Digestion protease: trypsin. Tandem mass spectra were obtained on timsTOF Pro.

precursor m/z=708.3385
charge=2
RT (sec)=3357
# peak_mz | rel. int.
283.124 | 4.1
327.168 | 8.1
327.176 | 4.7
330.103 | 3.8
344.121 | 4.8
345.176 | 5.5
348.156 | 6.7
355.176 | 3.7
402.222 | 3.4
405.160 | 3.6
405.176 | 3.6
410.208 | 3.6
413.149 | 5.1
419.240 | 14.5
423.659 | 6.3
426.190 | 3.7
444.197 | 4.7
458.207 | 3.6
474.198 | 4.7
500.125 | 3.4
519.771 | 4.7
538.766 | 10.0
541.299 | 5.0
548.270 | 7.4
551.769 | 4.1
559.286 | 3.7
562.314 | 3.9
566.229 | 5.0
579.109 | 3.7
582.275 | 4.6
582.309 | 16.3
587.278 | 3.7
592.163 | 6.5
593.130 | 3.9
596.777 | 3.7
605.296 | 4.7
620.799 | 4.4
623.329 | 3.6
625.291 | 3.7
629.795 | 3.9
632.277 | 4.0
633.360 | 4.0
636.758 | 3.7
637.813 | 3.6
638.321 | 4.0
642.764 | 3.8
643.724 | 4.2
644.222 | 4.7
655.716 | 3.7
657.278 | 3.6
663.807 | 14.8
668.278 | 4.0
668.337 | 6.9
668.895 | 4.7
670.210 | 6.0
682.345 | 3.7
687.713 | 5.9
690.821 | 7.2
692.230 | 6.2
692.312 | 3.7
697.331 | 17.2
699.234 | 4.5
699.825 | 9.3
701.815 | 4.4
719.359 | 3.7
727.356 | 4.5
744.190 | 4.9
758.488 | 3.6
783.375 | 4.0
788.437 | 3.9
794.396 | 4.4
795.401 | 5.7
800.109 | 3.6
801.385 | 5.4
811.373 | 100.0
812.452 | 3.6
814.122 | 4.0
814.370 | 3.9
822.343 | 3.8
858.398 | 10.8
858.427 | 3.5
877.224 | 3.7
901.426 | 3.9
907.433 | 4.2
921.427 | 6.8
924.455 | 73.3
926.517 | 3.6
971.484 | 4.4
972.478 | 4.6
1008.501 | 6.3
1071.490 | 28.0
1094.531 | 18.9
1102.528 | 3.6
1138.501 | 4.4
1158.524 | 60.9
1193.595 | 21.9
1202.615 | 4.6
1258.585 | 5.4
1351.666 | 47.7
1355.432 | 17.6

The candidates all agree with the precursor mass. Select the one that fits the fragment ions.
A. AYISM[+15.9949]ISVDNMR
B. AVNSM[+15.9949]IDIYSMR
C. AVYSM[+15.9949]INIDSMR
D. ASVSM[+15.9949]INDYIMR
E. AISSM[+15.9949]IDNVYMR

D, which is ASVSM[+15.9949]INDYIMR.

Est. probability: 0.99
Fragment annotation: 419.24 [y3 +IMR]; 582.31 [y4 +Y]; 697.33 [y5 +D]; 811.37 [y6 +N]; 924.46 [y7 +I]; 1071.49 [y8 +M[+15.9949]]; 1158.52 [y9 +S]; 345.18 [b4]; 605.30 [b6 +M[+15.9949]I]; 907.43 [y7-NH3]; 1094.53 [y9-CH4SO]; 1193.60 [y10-CH4SO]; 663.81 [y11-H2O++]; 327.17 [b4-H2O]; 474.20 [b5-H2O]; 541.30 [b6-CH4SO]; 587.28 [b6-H2O]; 699.83 [parent-NH3++]; 348.16 [internal-SM[+15.9949]I]